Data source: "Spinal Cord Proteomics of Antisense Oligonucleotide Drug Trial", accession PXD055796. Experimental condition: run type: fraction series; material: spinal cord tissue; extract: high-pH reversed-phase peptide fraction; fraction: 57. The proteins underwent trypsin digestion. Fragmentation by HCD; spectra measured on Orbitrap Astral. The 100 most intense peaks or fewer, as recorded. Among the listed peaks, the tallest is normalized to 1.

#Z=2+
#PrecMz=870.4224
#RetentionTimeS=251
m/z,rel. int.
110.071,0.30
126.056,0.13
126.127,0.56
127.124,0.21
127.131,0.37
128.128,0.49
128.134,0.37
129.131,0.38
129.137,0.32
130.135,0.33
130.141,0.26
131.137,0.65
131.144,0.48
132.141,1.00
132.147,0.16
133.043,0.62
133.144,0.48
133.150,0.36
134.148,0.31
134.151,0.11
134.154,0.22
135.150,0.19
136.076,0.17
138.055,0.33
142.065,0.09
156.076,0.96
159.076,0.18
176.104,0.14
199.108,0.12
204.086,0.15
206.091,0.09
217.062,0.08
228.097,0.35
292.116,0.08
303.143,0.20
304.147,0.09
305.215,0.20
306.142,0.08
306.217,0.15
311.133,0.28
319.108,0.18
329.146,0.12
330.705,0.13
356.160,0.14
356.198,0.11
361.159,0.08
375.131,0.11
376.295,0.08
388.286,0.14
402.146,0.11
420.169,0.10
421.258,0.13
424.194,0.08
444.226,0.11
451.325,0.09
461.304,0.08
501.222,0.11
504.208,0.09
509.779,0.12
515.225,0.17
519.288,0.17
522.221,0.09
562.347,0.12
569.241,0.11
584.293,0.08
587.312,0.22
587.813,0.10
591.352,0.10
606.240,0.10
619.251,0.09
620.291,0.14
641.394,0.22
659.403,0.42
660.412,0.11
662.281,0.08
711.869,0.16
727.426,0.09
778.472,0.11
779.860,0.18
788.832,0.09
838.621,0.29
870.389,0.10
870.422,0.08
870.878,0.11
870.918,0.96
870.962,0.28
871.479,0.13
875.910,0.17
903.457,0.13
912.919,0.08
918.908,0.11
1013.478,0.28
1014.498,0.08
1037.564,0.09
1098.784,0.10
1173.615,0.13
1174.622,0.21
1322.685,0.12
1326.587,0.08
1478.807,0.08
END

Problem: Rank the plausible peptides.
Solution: TGC(cam)TFPEK(tmtpro)PDFH
Reliability: confident, 99%

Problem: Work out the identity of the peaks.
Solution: 110.07 H immonium, 126.13 reporter, 127.12 reporter, 127.13 reporter, 128.13 reporter, 128.13 reporter, 129.13 reporter, 129.14 reporter, 130.14 reporter, 130.14 reporter, 131.14 reporter, 131.14 reporter, 132.14 reporter, 132.15 reporter, 133.04 C(cam) immonium, 133.14 reporter, 133.15 reporter, 134.15 reporter, 134.15 reporter, 134.15 reporter, 135.15 reporter, 156.08 y1, 159.08 b2, 303.14 y2, 304.15 y2 M+1, 305.22 intact tag, 319.11 b3, 402.15 b4-H2O, 515.23 y4, 587.31 y7^2, 587.81 y7^2 M+1, 641.39 internal-PEK(tmtpro)-H2O, 659.40 internal-PEK(tmtpro), 660.41 internal-PEK(tmtpro) M+1, 870.42 parent^2, 871.48 internal-PEK(tmtpro)PD, 1173.62 y7, 1322.69 b9